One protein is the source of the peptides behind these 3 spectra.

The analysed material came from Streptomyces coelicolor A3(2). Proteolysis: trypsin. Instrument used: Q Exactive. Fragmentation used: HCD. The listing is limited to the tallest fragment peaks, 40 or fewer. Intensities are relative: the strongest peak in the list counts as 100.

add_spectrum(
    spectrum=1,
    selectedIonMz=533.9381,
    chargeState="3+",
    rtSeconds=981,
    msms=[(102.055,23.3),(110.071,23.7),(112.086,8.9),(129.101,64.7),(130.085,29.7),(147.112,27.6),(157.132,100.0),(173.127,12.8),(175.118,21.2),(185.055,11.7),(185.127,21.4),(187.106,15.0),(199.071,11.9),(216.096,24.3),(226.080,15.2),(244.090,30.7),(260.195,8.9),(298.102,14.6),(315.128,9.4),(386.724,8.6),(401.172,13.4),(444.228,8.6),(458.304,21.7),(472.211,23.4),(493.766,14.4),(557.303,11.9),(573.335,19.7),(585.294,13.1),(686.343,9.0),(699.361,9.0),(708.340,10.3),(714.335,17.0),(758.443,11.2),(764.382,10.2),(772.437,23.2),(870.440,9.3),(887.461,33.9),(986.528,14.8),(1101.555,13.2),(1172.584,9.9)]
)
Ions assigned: y1 (147.112), y2 (260.195), y7 (772.437), y7^2 (386.724), y8 (887.461), y8^2 (444.228), y9 (986.528), y9^2 (493.766), y10 (1101.555), y11 (1172.584), y13^2 (708.340), b2 (185.127), y1-H2O (129.101), y1-NH3 (130.085), y8-NH3 (870.440), a2 (157.132), internal NE-CO (216.096), internal NE-H2O (226.080), internal NE (244.090), internal NEA (315.128), immonium E (102.055), immonium R-NH3 (112.086)
Interpretation: ALNEADVDNNRGALK (very high, 99%)

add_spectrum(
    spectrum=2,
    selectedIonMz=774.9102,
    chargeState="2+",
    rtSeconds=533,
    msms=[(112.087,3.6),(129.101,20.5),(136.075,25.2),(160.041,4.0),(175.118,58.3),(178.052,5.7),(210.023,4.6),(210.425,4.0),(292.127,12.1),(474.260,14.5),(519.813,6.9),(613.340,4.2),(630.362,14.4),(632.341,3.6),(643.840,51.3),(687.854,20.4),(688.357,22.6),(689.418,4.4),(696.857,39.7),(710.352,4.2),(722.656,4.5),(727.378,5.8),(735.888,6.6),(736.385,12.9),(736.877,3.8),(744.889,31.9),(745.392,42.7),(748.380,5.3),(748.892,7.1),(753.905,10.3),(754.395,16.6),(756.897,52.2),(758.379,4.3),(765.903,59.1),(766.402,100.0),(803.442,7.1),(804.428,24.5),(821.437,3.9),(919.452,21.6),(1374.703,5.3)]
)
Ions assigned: y1 (175.118), y4 (474.260), y5 (630.362), y6 (745.392), b3 (292.127), b7 (804.428), b8 (919.452), b12 (1374.703), b12^2 (687.854), y5-NH3 (613.340), y6-H2O (727.378), precursor-H2O^2 (765.903), precursor-NH3^2 (766.402), immonium R-NH3 (112.087), immonium Y (136.075), b12^2 M+1 (688.357)
Interpretation: AGYLKRDDRAVER (very high, 99%)

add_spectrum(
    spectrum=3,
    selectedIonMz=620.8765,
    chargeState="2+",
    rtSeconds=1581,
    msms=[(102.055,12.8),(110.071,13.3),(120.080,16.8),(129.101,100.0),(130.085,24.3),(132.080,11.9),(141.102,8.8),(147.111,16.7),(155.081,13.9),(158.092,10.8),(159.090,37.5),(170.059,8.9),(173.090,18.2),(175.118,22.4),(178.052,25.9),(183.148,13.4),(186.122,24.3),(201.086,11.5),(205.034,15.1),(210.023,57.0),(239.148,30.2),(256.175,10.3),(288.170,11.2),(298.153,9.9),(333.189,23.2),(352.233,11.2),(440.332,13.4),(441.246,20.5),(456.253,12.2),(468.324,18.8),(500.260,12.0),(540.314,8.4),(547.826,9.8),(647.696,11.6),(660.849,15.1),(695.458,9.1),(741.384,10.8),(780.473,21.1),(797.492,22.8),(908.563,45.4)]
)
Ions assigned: y1 (147.111), y2 (333.189), b2 (256.175), b4 (468.324), b8 (780.473), b9 (908.563), b10^2 (547.826), y1-H2O (129.101), y1-NH3 (130.085), b2-NH3 (239.148), b3-NH3 (352.233), a4 (440.332), internal PGTGK (441.246), immonium W (159.090)
Interpretation: VRIVPGTGKWK (very high, 99%)

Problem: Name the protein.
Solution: Small ribosomal subunit protein uS9 (rpsI, Q53875).

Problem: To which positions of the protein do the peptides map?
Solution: VRIVPGTGKWK (58-68), ALNEADVDNNRGALK (125-139), AGYLKRDDRAVER (141-153).

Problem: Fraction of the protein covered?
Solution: They account for 39 of the protein's 170 residues (23%).